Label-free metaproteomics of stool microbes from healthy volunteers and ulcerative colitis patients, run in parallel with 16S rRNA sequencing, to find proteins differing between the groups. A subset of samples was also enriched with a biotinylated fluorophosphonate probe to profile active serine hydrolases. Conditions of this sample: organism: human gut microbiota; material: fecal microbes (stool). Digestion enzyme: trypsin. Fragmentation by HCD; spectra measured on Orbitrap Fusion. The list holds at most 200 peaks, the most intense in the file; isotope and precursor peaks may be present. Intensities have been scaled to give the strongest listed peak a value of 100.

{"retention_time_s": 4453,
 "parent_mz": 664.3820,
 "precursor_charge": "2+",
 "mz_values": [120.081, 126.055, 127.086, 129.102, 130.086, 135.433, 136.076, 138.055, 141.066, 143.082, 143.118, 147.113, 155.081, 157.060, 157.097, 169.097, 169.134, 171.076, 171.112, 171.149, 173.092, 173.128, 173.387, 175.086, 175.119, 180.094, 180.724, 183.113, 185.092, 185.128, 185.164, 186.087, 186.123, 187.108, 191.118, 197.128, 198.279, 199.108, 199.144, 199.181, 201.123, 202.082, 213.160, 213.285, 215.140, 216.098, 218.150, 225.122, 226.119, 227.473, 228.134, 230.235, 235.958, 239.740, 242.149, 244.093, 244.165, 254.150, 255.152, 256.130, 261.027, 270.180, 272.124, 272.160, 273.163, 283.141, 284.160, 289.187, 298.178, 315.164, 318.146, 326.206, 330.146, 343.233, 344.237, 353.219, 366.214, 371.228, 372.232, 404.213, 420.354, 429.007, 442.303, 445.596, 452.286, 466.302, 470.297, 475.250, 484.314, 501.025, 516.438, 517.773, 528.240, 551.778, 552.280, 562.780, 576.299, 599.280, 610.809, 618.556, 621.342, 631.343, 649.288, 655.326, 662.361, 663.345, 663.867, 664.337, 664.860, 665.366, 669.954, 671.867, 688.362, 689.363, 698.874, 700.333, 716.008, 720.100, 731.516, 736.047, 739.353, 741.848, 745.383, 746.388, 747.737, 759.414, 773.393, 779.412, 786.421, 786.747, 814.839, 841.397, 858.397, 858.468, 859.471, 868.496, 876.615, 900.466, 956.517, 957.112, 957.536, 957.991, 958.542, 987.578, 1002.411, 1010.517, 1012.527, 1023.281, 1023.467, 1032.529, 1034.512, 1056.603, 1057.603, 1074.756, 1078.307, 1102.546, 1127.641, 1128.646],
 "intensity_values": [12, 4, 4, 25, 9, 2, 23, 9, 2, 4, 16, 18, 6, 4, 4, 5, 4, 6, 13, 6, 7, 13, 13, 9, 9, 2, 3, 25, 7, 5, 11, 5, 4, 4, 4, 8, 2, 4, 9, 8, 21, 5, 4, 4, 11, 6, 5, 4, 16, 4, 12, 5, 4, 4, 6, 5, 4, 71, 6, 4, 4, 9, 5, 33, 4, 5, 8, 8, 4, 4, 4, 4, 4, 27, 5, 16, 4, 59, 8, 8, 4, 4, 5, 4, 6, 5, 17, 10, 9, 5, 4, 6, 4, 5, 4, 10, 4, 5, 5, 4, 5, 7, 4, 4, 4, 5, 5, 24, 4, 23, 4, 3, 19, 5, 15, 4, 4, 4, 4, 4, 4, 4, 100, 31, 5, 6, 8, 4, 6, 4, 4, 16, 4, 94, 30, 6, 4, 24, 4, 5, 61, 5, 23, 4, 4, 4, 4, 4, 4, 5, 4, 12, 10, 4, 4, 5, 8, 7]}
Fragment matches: 147.11 = y1+ | 218.15 = y2+ | 289.19 = y3+ | 404.21 = y4+ | 475.25 = y5+ | 631.34 = y7+ | 688.36 = y8+ | 745.38 = y9+ | 858.47 = y10+ | 957.54 = y11+ | 1056.60 = y12+ | 1127.64 = y13+ | 201.12 = b2+ | 272.16 = b3+ | 371.23 = b4+ | 470.30 = b5+ | 129.10 = y1-H2O+ | 130.09 = y1-NH3+ | 183.11 = b2-H2O+ | 254.15 = b3-H2O+ | 353.22 = b4-H2O+ | 452.29 = b5-H2O+ | 173.13 = a2+ | 244.17 = a3+ | 343.23 = a4+ | 442.30 = a5+ | 143.08 = AA internal | 143.12 = AV-CO internal | 155.08 = TA-H2O internal | 157.10 = GV internal | 171.11 = AV internal | 171.15 = VV-CO internal | 173.09 = TA internal | 185.16 = VI-CO internal | 199.14 = VV internal | 213.16 = VI internal | 228.13 = IGG internal | 270.18 = AVV internal | 255.15 = b3-H2O+ 13C | 273.16 = b3+ 13C | 344.24 = a4+ 13C | 372.23 = b4+ 13C | 689.36 = y8+ 13C | 746.39 = y9+ 13C | 859.47 = y10+ 13C | 958.54 = y11+ 13C | 1057.60 = y12+ 13C | 1128.65 = y13+ 13C
ID: VTAVVIGGGVADAAK
Posterior probability: 99%
Mods: none | Formula: C58H102N16O19 | Precursor error: -1.0 ppm | Cleavages seen: 12 of 14 | Order not shown by the fragments: V1-T2, G9-V10